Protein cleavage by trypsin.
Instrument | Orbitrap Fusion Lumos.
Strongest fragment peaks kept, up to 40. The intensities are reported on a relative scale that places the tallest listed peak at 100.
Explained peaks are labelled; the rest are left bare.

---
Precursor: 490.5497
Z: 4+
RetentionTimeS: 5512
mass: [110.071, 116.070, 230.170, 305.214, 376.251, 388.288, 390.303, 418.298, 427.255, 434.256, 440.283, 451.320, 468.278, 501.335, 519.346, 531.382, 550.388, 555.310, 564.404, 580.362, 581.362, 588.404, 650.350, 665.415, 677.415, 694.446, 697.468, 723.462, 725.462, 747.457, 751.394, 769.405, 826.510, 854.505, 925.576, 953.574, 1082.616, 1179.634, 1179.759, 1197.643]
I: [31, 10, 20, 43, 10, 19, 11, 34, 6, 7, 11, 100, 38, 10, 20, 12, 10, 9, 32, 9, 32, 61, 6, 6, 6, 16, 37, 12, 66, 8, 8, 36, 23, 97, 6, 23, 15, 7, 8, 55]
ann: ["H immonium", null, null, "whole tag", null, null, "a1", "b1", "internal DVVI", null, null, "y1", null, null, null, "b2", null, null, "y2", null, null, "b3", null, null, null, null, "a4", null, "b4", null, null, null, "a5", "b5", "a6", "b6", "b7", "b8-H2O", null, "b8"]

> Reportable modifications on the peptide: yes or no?
Yes, the peptide carries a TMTpro tag on the N-terminus and a TMTpro tag on K12.

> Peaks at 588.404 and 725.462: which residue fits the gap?
The two peaks differ by 137.058; this matches histidine (H), residue mass 137.059.

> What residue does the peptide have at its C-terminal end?
K (lysine).

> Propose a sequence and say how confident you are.
#1 [TMTpro]-LLGHEVEDVVIK[TMTpro] (0.99)

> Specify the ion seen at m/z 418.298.
m/z 418.298, ion b1, the first residue (L), charge 1+.

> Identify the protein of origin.
Regulator of nonsense transcripts 1 (Upf1, Q9EPU0), residues 451 to 462.